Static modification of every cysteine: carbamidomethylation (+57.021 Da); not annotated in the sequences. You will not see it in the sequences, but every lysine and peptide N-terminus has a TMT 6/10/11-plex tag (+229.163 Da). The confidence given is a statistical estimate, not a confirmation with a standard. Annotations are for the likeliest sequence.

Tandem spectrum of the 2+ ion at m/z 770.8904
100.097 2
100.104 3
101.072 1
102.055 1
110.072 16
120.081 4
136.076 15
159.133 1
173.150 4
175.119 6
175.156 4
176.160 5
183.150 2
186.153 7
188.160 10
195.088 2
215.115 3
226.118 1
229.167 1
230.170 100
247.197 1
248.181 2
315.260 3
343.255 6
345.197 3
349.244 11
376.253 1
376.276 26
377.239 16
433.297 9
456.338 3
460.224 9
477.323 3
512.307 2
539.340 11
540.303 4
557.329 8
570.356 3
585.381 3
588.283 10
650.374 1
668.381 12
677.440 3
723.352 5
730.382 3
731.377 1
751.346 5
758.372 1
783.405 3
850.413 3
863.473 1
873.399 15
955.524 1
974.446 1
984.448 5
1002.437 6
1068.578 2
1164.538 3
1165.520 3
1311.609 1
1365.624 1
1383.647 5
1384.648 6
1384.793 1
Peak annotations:
102.055,Imm-E
120.081,Imm-F
136.076,Imm-Y
230.170,whole tag
349.244,a1
376.276,y1
377.239,b1
512.307,a2
539.340,y2
540.303,b2
650.374,y3-H2O
668.381,y3
730.382,a3
758.372,b3
783.405,y4
873.399,b4
974.446,a5
1002.437,b5
1164.538,y6
Best hit: FYW[+31.9898]DEYK (strong)
Modifications: dioxidation on W3
Elemental formula: C69[13C]8H103N11[15N]2O20
Theoretical neutral mass: 1539.7651 Da
Bond coverage: 6 of 6
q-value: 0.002
Organism: Mus musculus
Precursor neutral mass: 1539.766 Da

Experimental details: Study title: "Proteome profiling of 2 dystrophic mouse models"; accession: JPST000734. In terms of species, the sample is from Mus musculus. Recorded for this sample: strain: C57BL/6 background; material: tibialis anterior muscle; health: mixed: healthy and Duchenne muscular dystrophy models; time: 80 weeks of age; multiplexed genotypes: wild type, mdx, mdx52 (3 mice each); fraction: IEF fraction 46. The peptides come from proteins digested with trypsin. MS instrument: Q Exactive | fragmentation: HCD.